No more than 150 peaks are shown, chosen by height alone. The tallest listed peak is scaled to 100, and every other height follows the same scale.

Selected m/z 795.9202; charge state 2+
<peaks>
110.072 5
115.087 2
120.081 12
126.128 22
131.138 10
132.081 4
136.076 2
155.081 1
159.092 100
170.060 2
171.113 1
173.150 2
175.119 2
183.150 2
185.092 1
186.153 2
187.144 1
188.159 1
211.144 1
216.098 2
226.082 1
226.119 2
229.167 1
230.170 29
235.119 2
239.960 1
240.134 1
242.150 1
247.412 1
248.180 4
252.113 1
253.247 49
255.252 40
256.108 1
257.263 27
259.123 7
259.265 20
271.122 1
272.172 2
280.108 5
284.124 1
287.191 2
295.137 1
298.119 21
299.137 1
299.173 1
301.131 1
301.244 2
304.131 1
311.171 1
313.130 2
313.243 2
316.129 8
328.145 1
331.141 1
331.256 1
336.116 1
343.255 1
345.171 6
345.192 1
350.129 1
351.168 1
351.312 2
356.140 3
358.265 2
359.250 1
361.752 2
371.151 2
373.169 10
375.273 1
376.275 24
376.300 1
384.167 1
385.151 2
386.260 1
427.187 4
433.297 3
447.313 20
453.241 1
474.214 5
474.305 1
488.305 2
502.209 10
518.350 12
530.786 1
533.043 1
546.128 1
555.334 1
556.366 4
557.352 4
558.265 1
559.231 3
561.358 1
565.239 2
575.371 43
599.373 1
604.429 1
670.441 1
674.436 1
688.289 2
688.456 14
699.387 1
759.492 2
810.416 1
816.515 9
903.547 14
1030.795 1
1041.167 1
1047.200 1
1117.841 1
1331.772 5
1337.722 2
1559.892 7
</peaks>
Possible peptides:
#1 (+42.01)-SWWWSGAIGAAK(+229.16) | 99%
Mods: acetylation on the N-terminus and a TMT 6/10/11-plex tag on K12
Chemical formula: C74[13C]4H108N17[15N]O18
Theoretical neutral mass: 1589.8194 Da
Precursor mass error: +4.1 ppm
Matched intensity: 56%
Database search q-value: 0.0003
Annotation: 159.092 (immonium W); 575.371 (y(4)); 230.170 (whole tag); 376.275 (y(1)); 126.128 (reporter); 298.119 (b(2)-H2O); 447.313 (y(2)); 688.456 (y(5)); 903.547 (y(8)); 518.350 (y(3)); 373.169 (internal-WW); 502.209 (b(3)); 131.138 (reporter); 816.515 (y(7)); 316.129 (b(2)); 345.171 (internal-WW-CO); 474.214 (a(3)); 688.289 (b(4)); 216.098 (internal-SGA); 313.130 (internal-WSG-H2O); 358.265 (y(1)-H2O); 759.492 (y(6)); 359.250 (y(1)-NH3); 331.141 (internal-WSG); 171.113 (internal-IG); 242.150 (internal-GAI); 299.173 (internal-GAIG)

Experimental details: Sample organism: Lathyrus oleraceus subsp. oleraceus. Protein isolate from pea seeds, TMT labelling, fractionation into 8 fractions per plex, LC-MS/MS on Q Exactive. Recorded for this sample: material: seed protein isolate. Proteins were proteolysed with trypsin. Instrument = Q Exactive.